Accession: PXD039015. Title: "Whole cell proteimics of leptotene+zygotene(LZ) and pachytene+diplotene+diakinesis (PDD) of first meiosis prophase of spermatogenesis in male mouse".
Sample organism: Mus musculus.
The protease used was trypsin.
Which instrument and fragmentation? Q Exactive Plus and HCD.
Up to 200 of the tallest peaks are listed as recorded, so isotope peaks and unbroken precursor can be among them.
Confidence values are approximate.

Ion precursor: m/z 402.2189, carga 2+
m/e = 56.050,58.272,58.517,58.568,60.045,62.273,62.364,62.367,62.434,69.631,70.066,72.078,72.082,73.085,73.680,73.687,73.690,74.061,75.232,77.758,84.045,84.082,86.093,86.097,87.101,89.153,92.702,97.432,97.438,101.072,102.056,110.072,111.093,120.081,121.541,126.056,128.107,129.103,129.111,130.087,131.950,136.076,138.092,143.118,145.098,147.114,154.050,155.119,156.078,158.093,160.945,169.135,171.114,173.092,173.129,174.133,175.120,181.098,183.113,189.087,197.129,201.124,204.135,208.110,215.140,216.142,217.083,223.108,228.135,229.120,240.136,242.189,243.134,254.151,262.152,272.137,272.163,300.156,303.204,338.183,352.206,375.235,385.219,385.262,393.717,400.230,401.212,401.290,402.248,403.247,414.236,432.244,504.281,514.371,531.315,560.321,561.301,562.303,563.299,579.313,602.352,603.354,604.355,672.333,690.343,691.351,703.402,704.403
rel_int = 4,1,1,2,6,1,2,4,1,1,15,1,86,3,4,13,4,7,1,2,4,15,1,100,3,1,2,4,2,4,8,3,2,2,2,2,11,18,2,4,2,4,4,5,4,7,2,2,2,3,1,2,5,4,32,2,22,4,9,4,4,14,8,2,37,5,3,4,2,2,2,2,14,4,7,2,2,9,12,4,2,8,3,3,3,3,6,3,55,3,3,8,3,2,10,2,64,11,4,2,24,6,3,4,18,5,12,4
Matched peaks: 175.120 y1, 262.152 y2, 375.235 y3, 504.281 y4, 561.301 y5, 690.343 y6, 243.134 b2, 300.156 b3, 158.093 y1-NH3, 672.333 y6-H2O, 215.140 a2, 272.163 a3, 60.045 Imm-S, 84.045 Imm-E-H2O, 86.097 Imm-L/I, 102.056 Imm-E, 87.101 Imm-L/I 13C, 216.142 a2 13C, 562.303 y5 13C, 691.351 y6 13C
Suggested sequence: LEGELSR, 0.50; or LEGEISR, 0.50
Precursor neutral mass: 802.423 Da
Probable co-eluting peptide: VTAVEVGK (2+), giving 147.114 y1, 201.124 b2, 204.135 y2, 303.204 y3, 432.244 y4, 531.315 y5, 602.352 y6, 703.402 y7